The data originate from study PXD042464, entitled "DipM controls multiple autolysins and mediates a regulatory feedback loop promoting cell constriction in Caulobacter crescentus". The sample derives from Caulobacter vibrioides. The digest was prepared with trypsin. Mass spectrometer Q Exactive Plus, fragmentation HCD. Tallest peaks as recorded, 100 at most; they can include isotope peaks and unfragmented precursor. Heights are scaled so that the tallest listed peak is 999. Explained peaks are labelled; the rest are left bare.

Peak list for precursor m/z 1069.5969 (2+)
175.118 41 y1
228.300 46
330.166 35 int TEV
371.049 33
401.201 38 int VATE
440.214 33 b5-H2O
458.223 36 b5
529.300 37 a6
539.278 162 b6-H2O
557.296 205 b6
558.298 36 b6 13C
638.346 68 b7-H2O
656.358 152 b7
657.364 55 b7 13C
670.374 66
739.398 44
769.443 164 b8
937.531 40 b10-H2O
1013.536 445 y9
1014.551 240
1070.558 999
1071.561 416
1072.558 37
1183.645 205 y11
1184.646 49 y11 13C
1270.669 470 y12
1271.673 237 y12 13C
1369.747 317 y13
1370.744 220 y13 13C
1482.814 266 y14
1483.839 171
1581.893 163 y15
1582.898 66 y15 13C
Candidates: {"GVATEVVIVSIGPAQAQETIR": "strong, 90%"}
Calculated monoisotopic mass: 2137.1743 Da
Precursor mass error: +2.3 ppm
Explained intensity: 63%
Bond coverage: 8 of 20
Observed mass: 2137.179 Da
Order not shown by the fragments: G1-E5, I11-G12, P13-I20